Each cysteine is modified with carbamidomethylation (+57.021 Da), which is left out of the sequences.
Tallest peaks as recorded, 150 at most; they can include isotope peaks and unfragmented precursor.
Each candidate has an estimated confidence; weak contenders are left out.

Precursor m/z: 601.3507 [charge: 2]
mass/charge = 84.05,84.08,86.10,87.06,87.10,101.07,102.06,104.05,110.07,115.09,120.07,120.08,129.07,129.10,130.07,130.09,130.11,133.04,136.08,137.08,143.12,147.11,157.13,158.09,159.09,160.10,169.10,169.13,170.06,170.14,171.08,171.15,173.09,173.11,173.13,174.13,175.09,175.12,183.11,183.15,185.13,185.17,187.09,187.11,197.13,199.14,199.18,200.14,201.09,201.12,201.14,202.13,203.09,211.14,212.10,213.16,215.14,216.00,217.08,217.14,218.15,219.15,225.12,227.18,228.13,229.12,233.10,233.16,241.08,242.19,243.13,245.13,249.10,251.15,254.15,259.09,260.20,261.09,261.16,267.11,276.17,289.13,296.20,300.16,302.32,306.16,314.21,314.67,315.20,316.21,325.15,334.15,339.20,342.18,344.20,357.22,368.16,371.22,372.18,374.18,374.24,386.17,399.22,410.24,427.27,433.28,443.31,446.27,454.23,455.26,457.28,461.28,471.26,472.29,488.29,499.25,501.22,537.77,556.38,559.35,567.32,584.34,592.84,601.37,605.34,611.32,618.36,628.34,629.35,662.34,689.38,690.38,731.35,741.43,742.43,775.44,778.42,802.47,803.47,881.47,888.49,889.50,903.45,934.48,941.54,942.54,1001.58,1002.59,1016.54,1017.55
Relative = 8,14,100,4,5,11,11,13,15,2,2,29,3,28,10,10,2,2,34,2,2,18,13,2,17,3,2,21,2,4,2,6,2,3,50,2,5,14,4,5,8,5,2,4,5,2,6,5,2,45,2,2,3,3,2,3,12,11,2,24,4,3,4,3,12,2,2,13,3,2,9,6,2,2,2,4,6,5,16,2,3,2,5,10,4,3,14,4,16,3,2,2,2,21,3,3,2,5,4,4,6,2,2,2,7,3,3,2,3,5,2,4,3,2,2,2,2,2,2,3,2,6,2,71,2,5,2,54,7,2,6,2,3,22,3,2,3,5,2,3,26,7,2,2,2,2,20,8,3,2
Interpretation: TVLFLPINER - secure, 99%
Modifications: none | Molecular formula: C56H92N14O15 | Calculated monoisotopic mass: 1200.6867 Da | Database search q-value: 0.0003
Fragment ions: 86.10 imm. L/I, 628.34 y5, 173.13 a2, 201.12 b2, 120.08 imm. F, 888.49 y7, 741.43 y6, 1001.58 y8, 261.16 LF internal, 314.21 b3, 175.12 y1, 233.16 LF-CO internal, 228.13 IN internal, 102.06 imm. E, 1002.59 y8+i, 84.05 imm. E-H2O, 629.35 y5+i, 889.50 y7+i, 374.24 LFL internal, 87.10 imm. L/I+i, 183.15 LP-CO internal, 185.17 VL-CO internal, 611.32 y5-NH3, 296.20 b3-H2O, 200.14 IN-CO internal, 314.67 y5(2+), 87.06 imm. N, 183.11 b2-H2O, 461.28 b4, 213.16 VL internal, 742.43 y6+i, 433.28 a4, 306.16 y5-NH3(2+), 211.14 LP internal, 174.13 a2+i, 592.84 prec-NH3(2+), 158.09 y1-NH3, 202.13 b2+i

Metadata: Organism of origin: Giardia duodenalis assemblage B. Conditions of this sample: strain: WBC6; material: trophozoites; genotype: wild type (untransfected); medium: modified TYI-S-33. The protein sample was treated with trypsin for digestion. Spectra were acquired by HCD fragmentation; the instrument was Q Exactive HF.